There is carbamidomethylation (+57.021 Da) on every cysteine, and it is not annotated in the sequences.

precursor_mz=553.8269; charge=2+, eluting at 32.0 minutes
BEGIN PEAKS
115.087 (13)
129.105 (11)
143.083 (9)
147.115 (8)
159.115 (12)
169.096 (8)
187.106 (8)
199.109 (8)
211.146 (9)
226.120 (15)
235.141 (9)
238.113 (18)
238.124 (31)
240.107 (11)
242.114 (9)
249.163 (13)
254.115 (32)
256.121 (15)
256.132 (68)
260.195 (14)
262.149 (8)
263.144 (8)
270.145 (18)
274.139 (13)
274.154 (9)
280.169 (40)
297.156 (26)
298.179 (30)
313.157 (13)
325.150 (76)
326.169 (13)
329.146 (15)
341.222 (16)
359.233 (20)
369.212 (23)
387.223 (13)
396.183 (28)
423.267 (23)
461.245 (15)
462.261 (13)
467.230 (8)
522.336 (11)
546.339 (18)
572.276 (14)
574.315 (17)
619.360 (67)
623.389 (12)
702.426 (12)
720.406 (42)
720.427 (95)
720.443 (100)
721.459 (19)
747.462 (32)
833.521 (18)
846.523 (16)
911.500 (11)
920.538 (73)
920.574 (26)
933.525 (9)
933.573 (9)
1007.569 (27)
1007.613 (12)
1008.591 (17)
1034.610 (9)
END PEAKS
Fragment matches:
ion	m/z
y1	147.115
a2	159.115
b2-H2O	169.096
b2	187.106
b3-H2O	256.132
y2	260.195
b3	274.139
b4-H2O	369.212
b4	387.223
y3	423.267
y4	522.336
y6-H2O	702.426
y6	720.427
y7	833.521
y8	920.538
y9	1007.569
Leading candidate: VSSLPTVYLK (prob. 99%)
Calculated mass: 1105.6383 Da
Error: +0.8 ppm
Cleavages seen: 8 of 9
Precursor neutral mass: 1105.639 Da

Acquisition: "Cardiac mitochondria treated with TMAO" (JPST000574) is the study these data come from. Sampled organism(s): Mus musculus. Sample conditions: run type: fraction series; material: cardiac mitochondria; extract: SDS-PAGE in-gel tryptic digest. The protease used was trypsin. MS used: TripleTOF 5600.